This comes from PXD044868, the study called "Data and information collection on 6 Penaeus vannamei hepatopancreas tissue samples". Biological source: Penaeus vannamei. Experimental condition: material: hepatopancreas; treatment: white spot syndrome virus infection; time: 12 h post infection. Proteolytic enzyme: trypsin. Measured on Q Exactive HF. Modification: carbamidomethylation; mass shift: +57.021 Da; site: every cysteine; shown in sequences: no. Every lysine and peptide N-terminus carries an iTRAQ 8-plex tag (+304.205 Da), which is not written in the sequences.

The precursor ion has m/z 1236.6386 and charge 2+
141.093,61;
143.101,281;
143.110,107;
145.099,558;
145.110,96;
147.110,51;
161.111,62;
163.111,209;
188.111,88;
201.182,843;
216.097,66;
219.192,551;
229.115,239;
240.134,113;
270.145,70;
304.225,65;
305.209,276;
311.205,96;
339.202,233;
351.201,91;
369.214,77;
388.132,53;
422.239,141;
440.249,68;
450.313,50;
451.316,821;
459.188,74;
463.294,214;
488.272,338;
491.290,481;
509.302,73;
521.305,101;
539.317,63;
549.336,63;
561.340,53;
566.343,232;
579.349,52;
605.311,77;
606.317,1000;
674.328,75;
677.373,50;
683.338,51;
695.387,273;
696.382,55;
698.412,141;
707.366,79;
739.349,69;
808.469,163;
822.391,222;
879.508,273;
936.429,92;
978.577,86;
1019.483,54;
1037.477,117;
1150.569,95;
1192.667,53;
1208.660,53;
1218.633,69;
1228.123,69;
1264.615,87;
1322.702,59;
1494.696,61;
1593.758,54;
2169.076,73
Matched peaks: y(1)+ 451.316; y(2)+ 566.343; y(3)+ 695.387; y(4)+ 808.469; y(5)+ 879.508; y(6)+ 978.577; y(8)+ 1208.660; y(9)+ 1322.702; b(1)+ 491.290; b(2)+ 606.317; b(3)+ 707.366; b(4)+ 822.391; b(5)+ 936.429; b(6)+ 1037.477; b(7)+ 1150.569; b(8)+ 1264.615; b(10)+ 1494.696; b(11)+ 1593.758; y(3)-H2O+ 677.373; b(6)-H2O+ 1019.483; a(1)+ 463.294; prec-NH3++ 1228.123; internal NT 216.097; internal EV 229.115; tag ion 305.209
Best candidate: WN[+0.9840]TDNTLNTEVAIEDK
Reliability: very high, 99%
Modifications: deamidation on N2; Chemical formula: C93[13C]14H170N26[15N]2O38; Error: -0.6 ppm; Order not fixed by the main ion series: T9-E10